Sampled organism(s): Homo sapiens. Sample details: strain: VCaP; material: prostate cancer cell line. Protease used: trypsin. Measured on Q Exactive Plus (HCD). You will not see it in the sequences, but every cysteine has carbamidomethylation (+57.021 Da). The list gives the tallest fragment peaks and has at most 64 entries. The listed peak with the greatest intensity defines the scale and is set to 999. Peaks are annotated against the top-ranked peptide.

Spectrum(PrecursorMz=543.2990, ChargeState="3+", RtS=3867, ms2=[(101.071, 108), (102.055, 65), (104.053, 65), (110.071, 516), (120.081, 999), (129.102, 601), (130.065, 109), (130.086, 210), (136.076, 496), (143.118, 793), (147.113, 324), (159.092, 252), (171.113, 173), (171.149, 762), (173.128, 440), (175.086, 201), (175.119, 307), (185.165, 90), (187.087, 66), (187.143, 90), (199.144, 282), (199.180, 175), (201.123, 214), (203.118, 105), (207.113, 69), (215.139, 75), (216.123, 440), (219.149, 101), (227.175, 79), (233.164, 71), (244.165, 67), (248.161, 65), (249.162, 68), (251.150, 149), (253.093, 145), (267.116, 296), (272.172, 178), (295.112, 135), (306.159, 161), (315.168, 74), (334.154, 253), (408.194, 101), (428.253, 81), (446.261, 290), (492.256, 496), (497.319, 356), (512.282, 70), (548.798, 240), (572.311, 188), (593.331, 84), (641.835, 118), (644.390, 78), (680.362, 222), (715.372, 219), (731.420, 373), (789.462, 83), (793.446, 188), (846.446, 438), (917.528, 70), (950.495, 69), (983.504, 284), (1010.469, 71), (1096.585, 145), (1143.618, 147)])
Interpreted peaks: Imm-H = 110.07, Imm-F = 120.08, Imm-W = 159.09, a(2)+ = 171.15, y(1)+ = 175.12, b(2)+ = 199.14, y(4)++ = 249.16, int(LH) = 251.15, int(HD) = 253.09, y(2)+ = 272.17, int(FW-CO) = 306.16, int(FW) = 334.15, y(8)++ = 492.26, y(4)+ = 497.32, y(9)++ = 548.80, y(10)++ = 641.84, y(5)+ = 644.39, y(11)++ = 715.37, y(6)+ = 731.42, y(7)+ = 846.45, y(8)+ = 983.50, y(9)+ = 1096.59
Matches:
#1 VVFWLHDSFPKPR | 99%
Formula: C80H114N20O17
Mass error: +5.0 ppm
Matched intensity: 48%
Bond coverage: 10 of 12
Observed mass: 1626.875 Da
Residues the ladder does not order: P10-K11